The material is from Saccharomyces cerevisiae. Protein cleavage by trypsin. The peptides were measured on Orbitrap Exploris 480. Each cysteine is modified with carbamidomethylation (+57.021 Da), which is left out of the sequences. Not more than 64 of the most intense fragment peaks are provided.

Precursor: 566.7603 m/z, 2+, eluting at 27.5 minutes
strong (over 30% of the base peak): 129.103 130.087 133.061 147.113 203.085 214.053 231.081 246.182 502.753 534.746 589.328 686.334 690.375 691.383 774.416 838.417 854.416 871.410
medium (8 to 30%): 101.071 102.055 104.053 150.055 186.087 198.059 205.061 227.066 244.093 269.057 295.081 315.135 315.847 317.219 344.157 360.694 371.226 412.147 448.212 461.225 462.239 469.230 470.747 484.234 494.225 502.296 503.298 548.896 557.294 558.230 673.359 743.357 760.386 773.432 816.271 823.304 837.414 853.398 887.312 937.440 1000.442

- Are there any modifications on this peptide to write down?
  No modifications to list.

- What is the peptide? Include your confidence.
  KLEDAEGQEN 0.99

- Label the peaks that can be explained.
  y1 +N 133.061 | b3 +KLE 371.226 | b5 +DA 557.294 | b6 +E 686.334 | b7 +G 743.357 | b8 +Q 871.410 | b9 +E 1000.442 | y2-H2O 244.093 | b4-NH3 469.230 | b8-H2O 853.398 | Imm-Q 101.071 | Imm-E 102.055

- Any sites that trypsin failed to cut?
  The enzyme failed to cut after K1, giving a count of 1.